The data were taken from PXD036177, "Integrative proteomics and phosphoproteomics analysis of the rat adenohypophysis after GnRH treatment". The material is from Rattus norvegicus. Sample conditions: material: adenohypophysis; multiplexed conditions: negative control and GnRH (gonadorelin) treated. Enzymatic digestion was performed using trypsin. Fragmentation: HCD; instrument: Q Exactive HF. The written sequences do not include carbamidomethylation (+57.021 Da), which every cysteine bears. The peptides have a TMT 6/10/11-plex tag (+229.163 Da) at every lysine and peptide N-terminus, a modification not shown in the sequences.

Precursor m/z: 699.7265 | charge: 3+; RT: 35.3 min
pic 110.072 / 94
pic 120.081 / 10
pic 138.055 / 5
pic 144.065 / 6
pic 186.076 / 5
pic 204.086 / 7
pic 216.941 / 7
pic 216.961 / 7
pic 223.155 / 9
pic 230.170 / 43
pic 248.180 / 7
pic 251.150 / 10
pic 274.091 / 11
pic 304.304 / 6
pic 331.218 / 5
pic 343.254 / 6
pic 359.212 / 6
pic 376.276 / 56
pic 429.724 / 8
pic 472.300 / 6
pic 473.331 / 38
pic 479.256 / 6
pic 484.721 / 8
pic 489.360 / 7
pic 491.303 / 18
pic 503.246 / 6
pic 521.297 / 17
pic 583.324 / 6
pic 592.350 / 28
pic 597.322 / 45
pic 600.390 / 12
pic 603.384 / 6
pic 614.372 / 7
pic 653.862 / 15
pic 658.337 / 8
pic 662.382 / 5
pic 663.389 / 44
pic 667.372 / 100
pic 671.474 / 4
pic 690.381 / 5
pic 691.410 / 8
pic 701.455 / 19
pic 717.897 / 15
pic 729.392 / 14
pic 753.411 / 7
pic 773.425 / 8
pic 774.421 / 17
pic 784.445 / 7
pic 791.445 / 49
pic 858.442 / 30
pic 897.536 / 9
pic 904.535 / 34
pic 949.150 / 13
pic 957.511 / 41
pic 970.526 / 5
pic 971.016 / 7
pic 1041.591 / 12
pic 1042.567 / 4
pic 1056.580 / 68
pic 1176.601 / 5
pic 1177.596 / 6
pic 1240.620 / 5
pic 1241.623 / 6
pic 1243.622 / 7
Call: LEQEEVVHLQATDK
Probability correct: 0.99
Modified residues: only the fixed ones
Error: +2.7 ppm
Intensity explained: 64%
Protein match: Complement C1q subcomponent subunit B (C1qb, P31721)
Protein positions: 216-229
Order not fixed by the main ion series: Q3-E4
Annotation:
ion	m/z
Imm-H	110.072
int HL-28	223.155
tag ion	230.170
int HL	251.150
b1	343.254
y1	376.276
b2	472.300
y2	491.303
y7^2+	521.297
b3-17	583.324
y3	592.350
b8^2+	597.322
b9^2+	653.862
y4	663.389
b10^2+	717.897
b4	729.392
b11^2+	753.411
y5-17	774.421
y5	791.445
b5	858.442
y6	904.535
b6	957.511
y7	1041.591
b7	1056.580
b8-17	1176.601
b8-17 13C	1177.596